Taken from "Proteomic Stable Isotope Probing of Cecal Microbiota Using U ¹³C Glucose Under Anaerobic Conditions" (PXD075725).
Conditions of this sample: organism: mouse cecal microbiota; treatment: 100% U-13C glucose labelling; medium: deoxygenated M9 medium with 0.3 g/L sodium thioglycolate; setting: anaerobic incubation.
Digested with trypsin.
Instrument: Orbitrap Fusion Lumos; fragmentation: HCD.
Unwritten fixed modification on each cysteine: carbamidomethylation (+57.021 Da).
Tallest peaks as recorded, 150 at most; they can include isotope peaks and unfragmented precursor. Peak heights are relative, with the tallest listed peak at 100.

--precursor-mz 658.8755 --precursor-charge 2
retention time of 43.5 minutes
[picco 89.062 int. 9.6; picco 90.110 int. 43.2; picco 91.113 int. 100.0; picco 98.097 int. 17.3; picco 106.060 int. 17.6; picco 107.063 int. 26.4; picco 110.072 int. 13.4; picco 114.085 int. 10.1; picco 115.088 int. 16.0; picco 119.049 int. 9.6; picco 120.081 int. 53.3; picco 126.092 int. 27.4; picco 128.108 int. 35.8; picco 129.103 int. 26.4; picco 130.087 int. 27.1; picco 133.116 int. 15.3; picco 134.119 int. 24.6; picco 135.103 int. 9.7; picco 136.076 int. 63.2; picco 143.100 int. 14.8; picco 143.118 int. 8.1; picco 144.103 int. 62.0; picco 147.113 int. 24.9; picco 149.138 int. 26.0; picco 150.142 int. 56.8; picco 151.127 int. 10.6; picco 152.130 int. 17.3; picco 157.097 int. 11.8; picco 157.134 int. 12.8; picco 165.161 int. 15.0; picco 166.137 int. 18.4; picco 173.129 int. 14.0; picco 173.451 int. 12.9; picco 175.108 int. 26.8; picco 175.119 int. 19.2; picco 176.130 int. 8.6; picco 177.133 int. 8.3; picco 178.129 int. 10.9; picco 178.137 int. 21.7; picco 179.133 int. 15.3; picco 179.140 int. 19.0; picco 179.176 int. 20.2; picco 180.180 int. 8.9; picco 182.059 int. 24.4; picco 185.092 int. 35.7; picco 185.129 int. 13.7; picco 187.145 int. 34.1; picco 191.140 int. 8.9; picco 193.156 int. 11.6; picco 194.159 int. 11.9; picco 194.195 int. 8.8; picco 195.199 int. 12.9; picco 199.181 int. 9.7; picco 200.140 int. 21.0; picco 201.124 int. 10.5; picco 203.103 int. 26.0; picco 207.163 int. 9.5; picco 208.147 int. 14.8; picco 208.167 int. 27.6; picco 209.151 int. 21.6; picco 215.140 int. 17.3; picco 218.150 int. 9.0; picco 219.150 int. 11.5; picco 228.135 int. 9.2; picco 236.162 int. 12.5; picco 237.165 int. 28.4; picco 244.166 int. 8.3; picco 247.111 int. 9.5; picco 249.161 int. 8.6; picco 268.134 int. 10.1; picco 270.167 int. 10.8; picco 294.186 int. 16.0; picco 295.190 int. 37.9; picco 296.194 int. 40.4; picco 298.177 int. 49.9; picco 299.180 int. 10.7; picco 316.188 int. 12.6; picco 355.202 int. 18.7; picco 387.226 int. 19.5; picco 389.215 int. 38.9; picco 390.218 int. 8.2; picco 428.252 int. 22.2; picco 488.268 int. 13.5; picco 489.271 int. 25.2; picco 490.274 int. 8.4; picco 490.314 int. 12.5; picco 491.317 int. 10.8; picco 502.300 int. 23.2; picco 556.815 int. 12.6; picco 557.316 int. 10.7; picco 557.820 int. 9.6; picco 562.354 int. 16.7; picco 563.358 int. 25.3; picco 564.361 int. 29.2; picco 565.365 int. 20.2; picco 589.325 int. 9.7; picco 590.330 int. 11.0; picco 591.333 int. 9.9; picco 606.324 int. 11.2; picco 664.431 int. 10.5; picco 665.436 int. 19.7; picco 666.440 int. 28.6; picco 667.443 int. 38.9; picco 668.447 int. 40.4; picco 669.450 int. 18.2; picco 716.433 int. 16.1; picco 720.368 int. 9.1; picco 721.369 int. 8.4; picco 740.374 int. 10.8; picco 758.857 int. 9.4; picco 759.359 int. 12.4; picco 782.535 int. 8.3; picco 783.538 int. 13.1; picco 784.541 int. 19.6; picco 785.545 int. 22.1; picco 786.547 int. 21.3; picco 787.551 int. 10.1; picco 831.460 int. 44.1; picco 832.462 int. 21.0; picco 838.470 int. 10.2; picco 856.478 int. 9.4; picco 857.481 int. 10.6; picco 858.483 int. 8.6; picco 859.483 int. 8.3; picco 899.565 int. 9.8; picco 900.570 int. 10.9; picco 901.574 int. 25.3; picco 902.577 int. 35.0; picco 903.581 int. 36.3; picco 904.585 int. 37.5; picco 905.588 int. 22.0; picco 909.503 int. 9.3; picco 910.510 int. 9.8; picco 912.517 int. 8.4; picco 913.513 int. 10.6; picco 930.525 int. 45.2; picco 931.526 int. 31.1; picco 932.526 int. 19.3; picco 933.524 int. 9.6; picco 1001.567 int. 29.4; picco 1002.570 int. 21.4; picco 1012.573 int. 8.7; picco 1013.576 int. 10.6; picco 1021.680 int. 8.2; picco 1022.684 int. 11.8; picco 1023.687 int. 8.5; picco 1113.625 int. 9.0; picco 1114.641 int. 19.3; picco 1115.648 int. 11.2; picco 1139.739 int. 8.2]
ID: TTIAVDTIINQK
Conf.: 99%
Modified residues: none | Molecular formula: C57H101N15O20 | Theoretical neutral mass: 1315.7347 Da | Intensity explained: 21% | Bond coverage: 8 of 11 | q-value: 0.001 | Observed mass: 1315.736 Da | Order not fixed by the main ion series: T7-I8, N10-Q11
Fragment assignments:
129.10 → y1-H2O
130.09 → y1-NH3
147.11 → y1
175.11 → a2
185.09 → b2-H2O
203.10 → b2
298.18 → b3-H2O
299.18 → b3-H2O M+1
316.19 → b3
387.23 → b4
389.22 → y3
390.22 → y3 M+1
502.30 → y4
716.43 → y6
831.46 → y7
832.46 → y7 M+1
912.52 → y8-H2O
930.53 → y8
931.53 → y8 M+1
932.53 → y8 M+2
933.52 → y8 M+3
1001.57 → y9
1002.57 → y9 M+1
1114.64 → y10
1115.65 → y10 M+1